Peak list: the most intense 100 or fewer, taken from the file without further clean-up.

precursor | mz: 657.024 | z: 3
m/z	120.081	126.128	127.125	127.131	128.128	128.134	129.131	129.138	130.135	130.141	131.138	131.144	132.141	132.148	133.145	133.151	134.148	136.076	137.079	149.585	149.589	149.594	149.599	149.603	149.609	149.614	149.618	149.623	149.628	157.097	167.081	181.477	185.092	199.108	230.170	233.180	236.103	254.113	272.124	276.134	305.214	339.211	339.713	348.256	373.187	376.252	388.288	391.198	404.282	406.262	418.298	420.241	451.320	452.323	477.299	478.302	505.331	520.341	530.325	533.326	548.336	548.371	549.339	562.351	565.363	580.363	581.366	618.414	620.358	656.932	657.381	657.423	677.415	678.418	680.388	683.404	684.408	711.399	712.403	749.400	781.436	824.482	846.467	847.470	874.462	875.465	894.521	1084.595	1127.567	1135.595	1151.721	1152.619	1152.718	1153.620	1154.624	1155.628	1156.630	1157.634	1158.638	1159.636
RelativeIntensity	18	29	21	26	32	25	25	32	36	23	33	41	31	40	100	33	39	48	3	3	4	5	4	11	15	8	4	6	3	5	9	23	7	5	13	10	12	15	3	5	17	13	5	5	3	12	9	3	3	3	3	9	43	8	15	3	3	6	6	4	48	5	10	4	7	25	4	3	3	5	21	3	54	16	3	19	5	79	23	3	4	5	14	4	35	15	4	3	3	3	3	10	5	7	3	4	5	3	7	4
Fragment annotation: 451.32 y1, 580.36 y2, 677.42 y3, 339.21 y3^2, 824.48 y4, 376.25 b1, 477.30 b2, 548.34 b3, 711.40 b4, 874.46 b5, 562.35 y2-H2O, 530.33 b3-H2O, 1127.57 b8-H2O, 348.26 a1, 520.34 a3, 683.40 a4, 846.47 a5, 157.10 internal PS-CO, 167.08 internal PS-H2O, 185.09 internal PS, 254.11 internal PSS-H2O, 272.12 internal PSS, 120.08 imm F, 136.08 imm Y, 305.21 tag ion, 126.13 tag reporter, 127.13 tag reporter, 127.13 tag reporter, 128.13 tag reporter, 128.13 tag reporter, 129.13 tag reporter, 129.14 tag reporter, 130.14 tag reporter, 130.14 tag reporter, 131.14 tag reporter, 131.14 tag reporter, 132.14 tag reporter, 132.15 tag reporter, 133.15 tag reporter, 133.15 tag reporter, 134.15 tag reporter, 137.08 imm Y 13C, 339.71 y3^2 13C, 452.32 y1 13C, 478.30 b2 13C, 549.34 b3 13C, 581.37 y2 13C, 678.42 y3 13C, 684.41 a4 13C, 712.40 b4 13C, 847.47 a5 13C, 875.47 b5 13C
Best candidate: (tmtpro)-ATAYYPSSFPEK(tmtpro) - 0.99
Theoretical neutral mass: 1968.0490 Da
Explained intensity: 80%
Bond coverage: 9 of 11
Protein: Transmembrane protein 119 (Tmem119, Q8R138)
Residues: 119-130

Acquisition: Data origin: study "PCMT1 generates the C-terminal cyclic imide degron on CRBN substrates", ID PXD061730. Species in the dataset: Homo sapiens and Mus musculus. Protein digestion was performed with trypsin. Instrument: Orbitrap Eclipse (fragmentation by HCD).